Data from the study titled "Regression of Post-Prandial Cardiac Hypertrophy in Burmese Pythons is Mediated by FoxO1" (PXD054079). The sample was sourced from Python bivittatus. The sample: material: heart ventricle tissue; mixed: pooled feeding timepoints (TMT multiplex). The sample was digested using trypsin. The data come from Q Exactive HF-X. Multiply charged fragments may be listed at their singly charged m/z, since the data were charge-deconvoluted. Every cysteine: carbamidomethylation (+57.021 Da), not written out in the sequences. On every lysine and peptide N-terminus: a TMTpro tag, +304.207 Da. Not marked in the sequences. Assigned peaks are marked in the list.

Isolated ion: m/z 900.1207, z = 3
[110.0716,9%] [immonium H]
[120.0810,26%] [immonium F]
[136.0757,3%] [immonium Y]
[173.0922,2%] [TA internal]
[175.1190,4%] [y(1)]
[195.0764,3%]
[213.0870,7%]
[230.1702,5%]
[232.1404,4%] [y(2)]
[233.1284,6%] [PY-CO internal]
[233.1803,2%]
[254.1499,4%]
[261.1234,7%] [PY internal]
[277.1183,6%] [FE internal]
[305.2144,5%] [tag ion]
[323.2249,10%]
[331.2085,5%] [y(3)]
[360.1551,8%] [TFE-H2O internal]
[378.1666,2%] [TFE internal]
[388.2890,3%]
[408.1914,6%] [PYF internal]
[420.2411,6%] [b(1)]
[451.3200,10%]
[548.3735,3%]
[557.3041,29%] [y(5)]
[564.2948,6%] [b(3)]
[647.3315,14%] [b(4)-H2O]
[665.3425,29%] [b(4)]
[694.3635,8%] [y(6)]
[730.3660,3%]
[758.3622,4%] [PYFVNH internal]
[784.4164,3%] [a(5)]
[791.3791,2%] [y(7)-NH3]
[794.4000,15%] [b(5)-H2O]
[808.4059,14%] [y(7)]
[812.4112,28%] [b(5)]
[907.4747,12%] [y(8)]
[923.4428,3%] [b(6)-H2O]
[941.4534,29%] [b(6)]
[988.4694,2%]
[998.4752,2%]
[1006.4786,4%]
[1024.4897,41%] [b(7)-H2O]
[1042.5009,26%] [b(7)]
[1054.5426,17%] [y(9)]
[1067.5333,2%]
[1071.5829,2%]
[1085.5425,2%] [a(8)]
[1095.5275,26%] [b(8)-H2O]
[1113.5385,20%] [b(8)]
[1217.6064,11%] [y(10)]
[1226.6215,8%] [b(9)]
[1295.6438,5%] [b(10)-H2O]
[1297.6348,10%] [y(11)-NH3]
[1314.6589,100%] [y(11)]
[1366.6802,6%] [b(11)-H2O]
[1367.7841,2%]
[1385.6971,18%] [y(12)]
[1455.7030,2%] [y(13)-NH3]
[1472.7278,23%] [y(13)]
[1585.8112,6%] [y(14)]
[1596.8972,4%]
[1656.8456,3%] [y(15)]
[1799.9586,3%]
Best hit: DGSTFETALSAPYFVNHPEVGR
How sure: 99%
Lower-ranked matches: none
Precursor mass error: +1.6 ppm
Matched intensity: 89%
Bonds covered: 19 of 21
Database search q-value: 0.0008
Protein: Double-stranded RNA-specific adenosine deaminase isoform X1 (ADAR, A0A9F5MYT4)
Taxon: Python bivittatus
Order not shown by the fragments: G2-S3, P18-E19